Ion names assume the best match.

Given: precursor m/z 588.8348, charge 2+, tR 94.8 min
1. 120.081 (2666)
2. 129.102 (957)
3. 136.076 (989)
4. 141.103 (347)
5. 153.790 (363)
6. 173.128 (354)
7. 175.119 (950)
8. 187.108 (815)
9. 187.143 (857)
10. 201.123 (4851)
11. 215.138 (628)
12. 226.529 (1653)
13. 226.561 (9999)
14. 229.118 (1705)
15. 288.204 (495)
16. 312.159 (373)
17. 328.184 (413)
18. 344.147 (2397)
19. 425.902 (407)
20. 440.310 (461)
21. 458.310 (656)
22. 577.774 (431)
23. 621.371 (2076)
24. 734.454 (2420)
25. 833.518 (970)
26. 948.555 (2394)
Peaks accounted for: 201.123 a2; 734.454 y6; 344.147 b3; 948.555 y8; 621.371 y5; 229.118 b2; 136.076 Y immonium; 833.518 y7; 175.119 y1; 458.310 y4; 288.204 y2; 328.184 internal IDV
Sequence: DIDVLYVALR, fairly high, 95%; alternatively DLDVLYVALR, very low, 5%
Formula: C54H89N13O16
Theoretical neutral mass: 1175.6550 Da
Mass error: +0.0 ppm
Backbone bonds with an ion: 7 of 9
Protein: YitT family protein (CBS1_09220, A0ABX5QUA5)
Residues: 245-254
Protein's organism: Fervidobacterium changbaicum
Order taken from the database: D1-I2, V7-A8

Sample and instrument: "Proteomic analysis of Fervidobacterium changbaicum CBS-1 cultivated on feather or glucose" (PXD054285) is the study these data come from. Organism(s): Fervidobacterium changbaicum. Experimental condition: strain: CBS-1; genome: CP026721. The protease here was trypsin. Instrument | Orbitrap Exploris 480.